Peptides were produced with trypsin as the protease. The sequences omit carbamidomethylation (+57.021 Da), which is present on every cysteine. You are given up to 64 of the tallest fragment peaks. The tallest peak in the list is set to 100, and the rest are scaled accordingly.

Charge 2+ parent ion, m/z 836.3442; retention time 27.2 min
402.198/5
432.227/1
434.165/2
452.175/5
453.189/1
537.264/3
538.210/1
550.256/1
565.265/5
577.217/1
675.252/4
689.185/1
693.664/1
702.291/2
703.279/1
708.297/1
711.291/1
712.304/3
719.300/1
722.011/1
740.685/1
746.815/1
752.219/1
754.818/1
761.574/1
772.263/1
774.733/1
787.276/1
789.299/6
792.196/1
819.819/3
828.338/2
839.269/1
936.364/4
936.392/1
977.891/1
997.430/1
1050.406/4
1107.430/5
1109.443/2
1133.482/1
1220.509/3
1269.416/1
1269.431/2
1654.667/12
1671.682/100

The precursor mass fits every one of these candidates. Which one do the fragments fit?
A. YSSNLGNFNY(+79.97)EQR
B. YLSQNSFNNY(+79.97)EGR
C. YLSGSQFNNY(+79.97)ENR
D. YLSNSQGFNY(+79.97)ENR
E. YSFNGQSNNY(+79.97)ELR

Answer: A (YSSNLGNFNY(+79.97)EQR). Matches among the b and y ions: 12 for A, 1 for B, 1 for C, 3 for D and 2 for E.

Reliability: very high, 99%
Annotated peaks: 432.227: y3, 675.252: y4, 789.299: y5, 936.364: y6, 1050.406: y7, 1107.430: y8, 1220.509: y9, 711.291: y11^2, 754.818: y12^2, 452.175: b4, 565.265: b5, 997.430: b9, 772.263: y5-NH3, 702.291: y11-H2O^2, 434.165: b4-H2O, 719.300: b7-NH3, 1671.682: precursor, 402.198: int. SSNL